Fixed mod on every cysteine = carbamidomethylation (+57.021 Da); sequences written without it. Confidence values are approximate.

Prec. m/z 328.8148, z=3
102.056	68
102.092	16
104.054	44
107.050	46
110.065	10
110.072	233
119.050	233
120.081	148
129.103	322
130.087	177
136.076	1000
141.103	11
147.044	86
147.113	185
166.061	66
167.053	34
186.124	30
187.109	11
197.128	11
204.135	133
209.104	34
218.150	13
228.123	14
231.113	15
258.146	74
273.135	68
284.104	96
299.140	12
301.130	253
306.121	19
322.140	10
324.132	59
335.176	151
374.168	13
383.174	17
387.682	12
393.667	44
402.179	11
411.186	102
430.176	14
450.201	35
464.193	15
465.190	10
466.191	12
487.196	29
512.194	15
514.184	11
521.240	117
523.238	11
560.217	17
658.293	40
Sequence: YYHADMGK
Estimated confidence: 99%
Alternative assignments: -
Molecular formula: C44H61N11O13S
Calculated mass: 983.4171 Da
Matched intensity: 73%
Protein: VPS10 domain-containing receptor SorCS2 (SORCS2, Q96PQ0)
Protein positions: 168-175
Organism: Homo sapiens
Observed mass: 983.423 Da
Order taken from the database: none
Fragment matches:
147.113	y1
204.135	y2
335.176	y3
450.201	y4
521.240	y5
658.293	y6
411.186	y7^2
464.193	b3
129.103	y1-H2O
130.087	y1-NH3
186.124	y2-H2O
187.109	y2-NH3
402.179	y7-H2O^2
299.140	a2
209.104	internal HA
273.135	internal YH-CO
301.130	internal YH
324.132	internal HAD
487.196	internal YHAD
104.054	immonium M
110.072	immonium H
136.076	immonium Y

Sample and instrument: The specimen is from Homo sapiens. Experimental condition: method: Q Exactive, LC-MS/MS. Protease for the digest: trypsin. Fragmentation used: HCD.